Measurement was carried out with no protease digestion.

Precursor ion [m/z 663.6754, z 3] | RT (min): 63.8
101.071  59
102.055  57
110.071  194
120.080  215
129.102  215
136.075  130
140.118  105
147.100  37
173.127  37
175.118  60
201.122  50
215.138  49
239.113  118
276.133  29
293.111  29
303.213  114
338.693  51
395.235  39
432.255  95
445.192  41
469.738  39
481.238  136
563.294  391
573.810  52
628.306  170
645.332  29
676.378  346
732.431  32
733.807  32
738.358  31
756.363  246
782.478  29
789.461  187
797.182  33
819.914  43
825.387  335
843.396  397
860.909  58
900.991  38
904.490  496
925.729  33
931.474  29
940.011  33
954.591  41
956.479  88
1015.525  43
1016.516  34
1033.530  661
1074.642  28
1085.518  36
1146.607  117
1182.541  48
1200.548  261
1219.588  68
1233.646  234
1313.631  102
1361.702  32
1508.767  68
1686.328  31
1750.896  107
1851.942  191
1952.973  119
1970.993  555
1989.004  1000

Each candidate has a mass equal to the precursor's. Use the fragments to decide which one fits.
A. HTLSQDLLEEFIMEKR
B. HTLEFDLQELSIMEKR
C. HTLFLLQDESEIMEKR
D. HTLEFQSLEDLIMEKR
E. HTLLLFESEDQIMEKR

Option D, HTLEFQSLEDLIMEKR. The b and y ion matches total 10 for A, 14 for B, 10 for C, 26 for D and 10 for E.

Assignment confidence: secure
Interpreted peaks: 101.071 (imm. Q); 102.055 (imm. E); 110.071 (imm. H); 120.080 (imm. F); 173.127 (SL-CO internal); 175.118 (y1); 201.122 (SL internal); 215.138 (TL internal); 239.113 (b2); 276.133 (FQ internal); 303.213 (y2); 338.693 (y5++); 395.235 (y6++); 432.255 (y3); 445.192 (SLED internal); 469.738 (b8-H2O++); 481.238 (b4); 563.294 (y4); 573.810 (y9++); 628.306 (b5); 676.378 (y5); 738.358 (b6-H2O); 756.363 (b6); 789.461 (y6); 825.387 (b7-H2O); 843.396 (b7); 904.490 (y7); 956.479 (b8); 1015.525 (y8-H2O); 1033.530 (y8); 1085.518 (b9); 1146.607 (y9); 1182.541 (b10-H2O); 1200.548 (b10); 1233.646 (y10); 1313.631 (b11); 1361.702 (y11); 1508.767 (y12); 1750.896 (y14); 1851.942 (y15); 1989.004 (prec)